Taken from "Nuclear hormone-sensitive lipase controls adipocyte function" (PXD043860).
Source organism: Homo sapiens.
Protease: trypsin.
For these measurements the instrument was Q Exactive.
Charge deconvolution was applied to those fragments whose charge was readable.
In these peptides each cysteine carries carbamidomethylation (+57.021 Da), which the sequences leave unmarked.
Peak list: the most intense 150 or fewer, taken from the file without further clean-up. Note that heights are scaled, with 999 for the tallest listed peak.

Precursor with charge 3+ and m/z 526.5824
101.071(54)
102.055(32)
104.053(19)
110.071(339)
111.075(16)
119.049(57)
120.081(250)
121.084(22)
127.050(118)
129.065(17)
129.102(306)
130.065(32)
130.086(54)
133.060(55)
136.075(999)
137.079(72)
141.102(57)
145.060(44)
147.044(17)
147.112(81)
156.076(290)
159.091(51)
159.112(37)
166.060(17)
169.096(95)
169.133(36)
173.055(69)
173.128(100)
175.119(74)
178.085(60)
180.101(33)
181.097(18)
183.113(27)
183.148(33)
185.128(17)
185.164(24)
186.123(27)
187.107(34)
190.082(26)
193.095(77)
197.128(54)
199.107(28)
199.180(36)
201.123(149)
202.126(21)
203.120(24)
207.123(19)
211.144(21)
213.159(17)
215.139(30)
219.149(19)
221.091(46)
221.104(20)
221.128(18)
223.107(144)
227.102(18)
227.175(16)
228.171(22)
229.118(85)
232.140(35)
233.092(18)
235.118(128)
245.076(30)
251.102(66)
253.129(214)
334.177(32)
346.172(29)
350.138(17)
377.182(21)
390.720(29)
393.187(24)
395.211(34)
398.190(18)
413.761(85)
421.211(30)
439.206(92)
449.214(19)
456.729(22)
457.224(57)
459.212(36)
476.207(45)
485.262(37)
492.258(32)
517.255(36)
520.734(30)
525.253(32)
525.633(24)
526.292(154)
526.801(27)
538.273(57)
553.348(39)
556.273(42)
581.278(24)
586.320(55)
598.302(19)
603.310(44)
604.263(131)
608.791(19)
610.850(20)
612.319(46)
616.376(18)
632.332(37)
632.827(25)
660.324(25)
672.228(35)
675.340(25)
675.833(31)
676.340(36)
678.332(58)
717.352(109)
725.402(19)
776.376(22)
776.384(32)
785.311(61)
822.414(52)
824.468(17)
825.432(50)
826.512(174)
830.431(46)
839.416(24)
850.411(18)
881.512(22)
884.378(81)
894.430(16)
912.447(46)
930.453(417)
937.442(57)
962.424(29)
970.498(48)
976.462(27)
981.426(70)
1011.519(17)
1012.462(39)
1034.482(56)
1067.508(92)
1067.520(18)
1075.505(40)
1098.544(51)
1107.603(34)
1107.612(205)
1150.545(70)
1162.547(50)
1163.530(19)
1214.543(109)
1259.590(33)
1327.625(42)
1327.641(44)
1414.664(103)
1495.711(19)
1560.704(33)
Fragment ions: 156.076 is y1 +H, 253.129 is y2 +P, 439.206 is y3 +W, 538.273 is y4 +V, 675.340 is y5 +H, 776.384 is y6 +T, 930.453 is y8 +PG, 1067.508 is y9 +H, 1214.543 is y10 +M[Oxidation], 1327.641 is y11 +I, 1414.664 is y12 +S, 251.102 is b2 +YS, 520.734 is b9(2+), 235.118 is y2-H2O, 912.447 is y8-H2O, 456.729 is y8-H2O(2+), 1150.545 is y10-CH4SO, 233.092 is b2-H2O, 346.172 is b3-H2O, 976.462 is b9-CH4SO, 223.107 is a2, 393.187 is internal-HPGT, 492.258 is internal-PGTHV, 678.332 is internal-PGTHVW, 104.053 is immonium M, 110.071 is immonium H, 136.075 is immonium Y, 159.091 is immonium W, 111.075 is immonium H 13C, 137.079 is immonium Y 13C
Call: YSIM[Oxidation]HPGTHVWPH 0.99
Mods: oxidation on M4
Elemental formula: C73H100N20O18S
Theoretical neutral mass: 1576.7245 Da
Precursor mass error: +0.5 ppm
Share of listed intensity explained: 39%
Bond coverage: 11 of 12
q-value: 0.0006
Protein match: Aspartyl/asparaginyl beta-hydroxylase (ASPH, Q12797)
Location: 667-679
Observed mass: 1576.725 Da
Residues whose order the peaks leave open: P6-G7